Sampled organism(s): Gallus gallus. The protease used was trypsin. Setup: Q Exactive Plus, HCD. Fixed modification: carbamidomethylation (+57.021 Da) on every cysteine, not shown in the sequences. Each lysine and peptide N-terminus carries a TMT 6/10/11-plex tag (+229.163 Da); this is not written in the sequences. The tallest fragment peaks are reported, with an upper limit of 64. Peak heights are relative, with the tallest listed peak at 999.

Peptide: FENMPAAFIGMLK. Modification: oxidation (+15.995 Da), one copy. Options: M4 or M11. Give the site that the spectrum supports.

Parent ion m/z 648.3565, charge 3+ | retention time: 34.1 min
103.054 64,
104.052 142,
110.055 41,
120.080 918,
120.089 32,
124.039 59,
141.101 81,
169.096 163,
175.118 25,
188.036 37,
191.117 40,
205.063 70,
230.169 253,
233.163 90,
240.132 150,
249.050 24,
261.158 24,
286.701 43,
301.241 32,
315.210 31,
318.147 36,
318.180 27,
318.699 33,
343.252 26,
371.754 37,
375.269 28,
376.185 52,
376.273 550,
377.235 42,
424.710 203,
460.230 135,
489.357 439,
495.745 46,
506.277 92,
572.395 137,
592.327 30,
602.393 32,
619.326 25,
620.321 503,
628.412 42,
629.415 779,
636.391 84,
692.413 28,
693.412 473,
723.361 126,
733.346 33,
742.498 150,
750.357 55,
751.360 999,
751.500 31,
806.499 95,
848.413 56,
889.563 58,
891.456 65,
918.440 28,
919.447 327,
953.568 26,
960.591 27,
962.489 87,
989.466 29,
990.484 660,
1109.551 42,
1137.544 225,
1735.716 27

Site assignment: M11 (FENMPAAFIGM(+15.99)LK). y(4) at 693.412, b(4) at 751.360 and b(7) at 990.484 can be explained by M11 but not by M4.

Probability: 0.99
Labelled peaks: 376.273 is y(1) | 489.357 is y(2) | 636.391 is y(3) | 318.699 is y(3)++ | 693.412 is y(4) | 806.499 is y(5) | 953.568 is y(6) | 377.235 is b(1) | 506.277 is b(2) | 620.321 is b(3) | 751.360 is b(4) | 848.413 is b(5) | 919.447 is b(6) | 990.484 is b(7) | 1137.544 is b(8) | 572.395 is y(3)-CH4SO | 286.701 is y(3)-CH4SO++ | 629.415 is y(4)-CH4SO | 742.498 is y(5)-CH4SO | 889.563 is y(6)-CH4SO | 733.346 is b(4)-H2O | 592.327 is a(3) | 723.361 is a(4) | 891.456 is a(6) | 962.489 is a(7) | 1109.551 is a(8) | 141.101 is internal PA-CO | 169.096 is internal PA | 205.063 is internal GM(+15.99) | 233.163 is internal FI-CO | 240.132 is internal PAA | 261.158 is internal FI | 318.147 is internal IGM(+15.99) | 318.180 is internal FIG | 104.052 is imm. M | 120.080 is imm. F | 230.169 is whole tag